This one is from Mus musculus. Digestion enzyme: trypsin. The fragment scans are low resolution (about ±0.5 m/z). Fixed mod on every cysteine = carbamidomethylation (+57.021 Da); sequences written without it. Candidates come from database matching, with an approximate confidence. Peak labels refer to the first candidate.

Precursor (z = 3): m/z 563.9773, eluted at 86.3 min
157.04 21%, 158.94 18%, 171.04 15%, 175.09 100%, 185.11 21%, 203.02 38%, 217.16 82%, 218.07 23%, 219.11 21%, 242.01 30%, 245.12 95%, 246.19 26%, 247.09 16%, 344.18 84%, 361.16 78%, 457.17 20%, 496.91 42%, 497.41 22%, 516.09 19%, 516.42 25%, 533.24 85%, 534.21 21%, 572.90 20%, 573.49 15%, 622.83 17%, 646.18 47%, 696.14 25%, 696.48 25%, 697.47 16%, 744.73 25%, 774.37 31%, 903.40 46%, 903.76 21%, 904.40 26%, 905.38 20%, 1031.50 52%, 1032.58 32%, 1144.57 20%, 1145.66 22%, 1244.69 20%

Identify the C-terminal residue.
Arginine, i.e. R.

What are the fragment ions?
[(175.09, "y1 +R"), (361.16, "y3 +SV"), (533.24, "y5 +GD"), (646.18, "y6 +I"), (774.37, "y7 +Q"), (903.40, "y8 +E"), (1031.50, "y9 +K"), (516.42, "y9^2+"), (1144.57, "y10 +I"), (572.90, "y10^2+"), (622.83, "y11^2+ +V"), (696.14, "y12^2+ +F"), (744.73, "y13^2+ +P"), (496.91, "y13^3+"), (203.02, "b2 +TT"), (157.04, "y1-18"), (185.11, "b2-18"), (344.18, "y3-17 or y9^3+"), (534.21, "y5 isotope"), (1032.58, "y9 isotope")]

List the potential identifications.
TTPFVIKEQIGDSVR
Confidence: 99%